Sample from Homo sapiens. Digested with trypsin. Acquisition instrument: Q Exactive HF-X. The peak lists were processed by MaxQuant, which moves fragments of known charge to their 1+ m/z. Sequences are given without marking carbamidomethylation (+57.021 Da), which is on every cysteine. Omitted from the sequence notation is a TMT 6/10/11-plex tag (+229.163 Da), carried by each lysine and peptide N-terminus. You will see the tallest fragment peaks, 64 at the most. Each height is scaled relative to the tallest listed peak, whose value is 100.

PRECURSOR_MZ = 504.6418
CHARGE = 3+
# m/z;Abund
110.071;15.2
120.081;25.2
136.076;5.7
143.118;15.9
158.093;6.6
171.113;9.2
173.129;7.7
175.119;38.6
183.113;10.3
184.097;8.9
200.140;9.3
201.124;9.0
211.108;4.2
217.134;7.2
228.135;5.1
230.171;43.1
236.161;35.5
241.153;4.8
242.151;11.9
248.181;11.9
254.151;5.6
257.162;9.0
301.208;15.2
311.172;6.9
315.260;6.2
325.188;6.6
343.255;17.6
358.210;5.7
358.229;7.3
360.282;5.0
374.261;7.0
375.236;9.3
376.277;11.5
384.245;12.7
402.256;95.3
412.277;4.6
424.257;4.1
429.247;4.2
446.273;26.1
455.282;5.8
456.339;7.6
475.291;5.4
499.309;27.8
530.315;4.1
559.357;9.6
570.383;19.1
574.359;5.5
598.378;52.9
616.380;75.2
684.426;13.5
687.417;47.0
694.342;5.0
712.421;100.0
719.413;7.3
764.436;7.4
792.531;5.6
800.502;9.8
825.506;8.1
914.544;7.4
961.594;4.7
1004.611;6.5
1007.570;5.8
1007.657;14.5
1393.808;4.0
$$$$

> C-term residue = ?
Arginine (R).

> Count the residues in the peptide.
13 residues in total.

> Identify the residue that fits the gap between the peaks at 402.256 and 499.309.
That is a gap of 97.053, so it matches proline (P) (residue mass 97.053).

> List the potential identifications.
{"ATPVNLAGLATVR": 0.99}

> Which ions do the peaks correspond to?
internal-GL-CO at 143.12, y1-NH3 at 158.09, internal-GL at 171.11, internal-TV-CO at 173.13, y1 at 175.12, internal-TV-H2O at 183.11, internal-NL-CO at 200.14, internal-TV at 201.12, internal-NL at 228.14, intact tag at 230.17, internal-LAG at 242.15, y2-NH3 at 257.16, b1 at 301.21, internal-PVN at 311.17, y3-NH3 at 358.21, a2 at 374.26, y3 at 375.24, b2-H2O at 384.25, b2 at 402.26, internal-PVNL at 424.26, y4-NH3 at 429.25, y4 at 446.27, b3 at 499.31, y5 at 559.36, a4 at 570.38, b4 at 598.38, y6 at 616.38, a5 at 684.43, y7 at 687.42, b5 at 712.42, y8 at 800.50, b6 at 825.51, y9 at 914.54

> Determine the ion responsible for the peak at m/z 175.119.
At m/z 175.119: y1, corresponding to the last residue (R), charge 1+.

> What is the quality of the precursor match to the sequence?
Calc. m/z 504.6417, error +0.1 ppm.

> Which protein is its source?
Disabled homolog 2-interacting protein (DAB2IP, Q5VWQ8), residues 789 to 801.